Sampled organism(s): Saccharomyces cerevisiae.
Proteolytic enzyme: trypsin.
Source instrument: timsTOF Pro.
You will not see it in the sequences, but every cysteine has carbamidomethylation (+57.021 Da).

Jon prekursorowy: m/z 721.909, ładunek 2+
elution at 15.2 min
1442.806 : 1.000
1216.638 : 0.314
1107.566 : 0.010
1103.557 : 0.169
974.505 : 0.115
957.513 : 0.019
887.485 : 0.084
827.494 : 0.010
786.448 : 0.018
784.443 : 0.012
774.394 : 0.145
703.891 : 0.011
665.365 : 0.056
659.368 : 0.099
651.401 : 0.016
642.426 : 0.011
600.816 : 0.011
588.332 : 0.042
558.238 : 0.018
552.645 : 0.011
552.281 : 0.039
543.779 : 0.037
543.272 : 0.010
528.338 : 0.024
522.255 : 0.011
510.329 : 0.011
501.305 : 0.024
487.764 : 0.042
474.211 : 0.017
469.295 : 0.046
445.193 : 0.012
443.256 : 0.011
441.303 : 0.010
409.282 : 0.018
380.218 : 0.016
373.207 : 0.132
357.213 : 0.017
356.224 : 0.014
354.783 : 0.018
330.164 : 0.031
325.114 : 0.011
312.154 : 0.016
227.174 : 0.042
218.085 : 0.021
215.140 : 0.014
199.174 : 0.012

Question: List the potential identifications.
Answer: LLLESIDASKPEK (high, 99%)

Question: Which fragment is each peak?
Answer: 227.174 is b2; 312.154 is internal LES-H2O; 330.164 is internal LES; 373.207 is y3; 441.303 is a4; 445.193 is internal ESID; 469.295 is b4; 487.764 is y9^2+; 501.305 is y4; 543.272 is y10-H2O^2+; 552.281 is y10^2+; 588.332 is y5; 651.401 is b6-H2O; 659.368 is y6; 665.365 is y12^2+; 774.394 is y7; 784.443 is b7; 887.485 is y8; 974.505 is y9; 1103.557 is y10; 1216.638 is y11; 1442.806 is parent